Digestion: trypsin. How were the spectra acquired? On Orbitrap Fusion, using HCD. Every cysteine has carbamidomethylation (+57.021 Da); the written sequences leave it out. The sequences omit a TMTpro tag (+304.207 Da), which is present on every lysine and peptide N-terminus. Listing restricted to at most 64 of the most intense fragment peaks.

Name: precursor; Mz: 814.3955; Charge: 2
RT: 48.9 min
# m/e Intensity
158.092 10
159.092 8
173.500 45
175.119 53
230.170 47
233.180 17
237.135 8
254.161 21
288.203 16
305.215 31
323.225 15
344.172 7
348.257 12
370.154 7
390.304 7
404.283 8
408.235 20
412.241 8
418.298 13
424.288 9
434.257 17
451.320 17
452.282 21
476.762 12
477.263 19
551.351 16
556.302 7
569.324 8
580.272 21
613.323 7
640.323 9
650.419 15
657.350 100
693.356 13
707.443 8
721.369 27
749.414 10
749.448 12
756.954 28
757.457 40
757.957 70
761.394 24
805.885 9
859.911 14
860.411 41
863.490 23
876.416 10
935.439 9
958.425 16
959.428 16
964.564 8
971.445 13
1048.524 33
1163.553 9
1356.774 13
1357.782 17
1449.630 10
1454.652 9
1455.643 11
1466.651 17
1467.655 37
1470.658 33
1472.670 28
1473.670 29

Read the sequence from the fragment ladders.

Taking the precursor at m/z 814.3955 with its charge of 2+, we get a neutral mass of 1626.776 Da.

For the y series, read from the C-terminus and start from water plus a proton (19.018):
y1 175.119: +156.101 = R
y2 288.203: +113.084 = L/I
y4 556.302: +268.099 = tentatively H + M, order unknown
y5 657.350: +101.048 = T
y7 935.439: +278.089 = tentatively D + Y, or F + M, or M + M(+15.99), order unknown
y8 1048.524: +113.085 = L/I
y9 1163.553: +115.029 = D
Difference between MH+ and the last y ion: 464.23 = C(+57.02) with the terminal +304.21

b ions read from the N-terminal end; the starting point is a proton (1.007):
b2 580.272: +579.265 = tentatively C(+57.02) + D, after taking off the terminal +304.21, order unknown
b3 693.356: +113.084 = L/I
b5 971.445: +278.089 = tentatively D + Y, or F + M, or M + M(+15.99), order unknown

Sequence with mass gaps: CDL<278.089>T<268.099>LR. L = Leu or Ile.

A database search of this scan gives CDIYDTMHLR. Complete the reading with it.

YD accounts for the 278.089 gap (calc. 278.090).
MH accounts for the 268.099 gap (calc. 268.099).
Peptide mass: 1626.782 Da (calculated).

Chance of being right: 99%
Annotated peaks:
657.350,y5
175.119,y1
1048.524,y8
305.215,tag ion
580.272,b2
408.235,y3-NH3
288.203,y2
971.445,b5
693.356,b3
158.092,y1-NH3
640.323,y5-NH3
1163.553,y9
935.439,y7
805.885,p-NH3++
556.302,y4
370.154,internal TMH